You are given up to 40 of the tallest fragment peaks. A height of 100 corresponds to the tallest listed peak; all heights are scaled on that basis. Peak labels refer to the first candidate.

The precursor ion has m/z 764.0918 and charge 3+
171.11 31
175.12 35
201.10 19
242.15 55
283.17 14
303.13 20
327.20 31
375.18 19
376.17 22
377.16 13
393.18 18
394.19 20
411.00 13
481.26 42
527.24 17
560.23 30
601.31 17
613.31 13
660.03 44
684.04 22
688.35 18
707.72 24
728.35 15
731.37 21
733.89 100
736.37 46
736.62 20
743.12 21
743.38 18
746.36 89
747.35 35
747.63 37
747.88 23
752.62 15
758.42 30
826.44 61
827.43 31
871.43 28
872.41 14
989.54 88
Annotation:
b2+ 171.11
y1+ 175.12
b3+ 242.15
internal GKP 283.17
internal PTK 327.20
y9++ 481.26
y14++ 733.89
precursor-NH3+++ 758.42
y16++ 826.44
y19++ 989.54
Possible identities:
1) AVAAPTKGKPPVPN(+0.98)STVSARGQR | 85%
2) something else | 15%
Modifications: deamidation on N14
Elemental formula: C98H168N32O31
Calculated mass: 2289.2553 Da
Error: -0.8 ppm
Cleavages seen: 7 of 22
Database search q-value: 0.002
Protein: Treacle protein (Tcof1, O08784)
Taxon: Mus musculus
Observed mass: 2289.254 Da
Order not shown by the fragments: A1-V2, P5-K7, G8-K9, P10-N14, S15-Q22

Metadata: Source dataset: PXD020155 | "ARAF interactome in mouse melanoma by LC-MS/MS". The origin of the sample is Mus musculus. Recorded for this sample: strain: NRAS-mutated mouse melanoma cells; material: cultured melanoma cells; medium: HAM F-12 with 10% fetal bovine serum; extract: anti-ARAF immunoprecipitation, on-bead tryptic digest. Enzyme: trypsin. Setup: Q Exactive HF-X, HCD.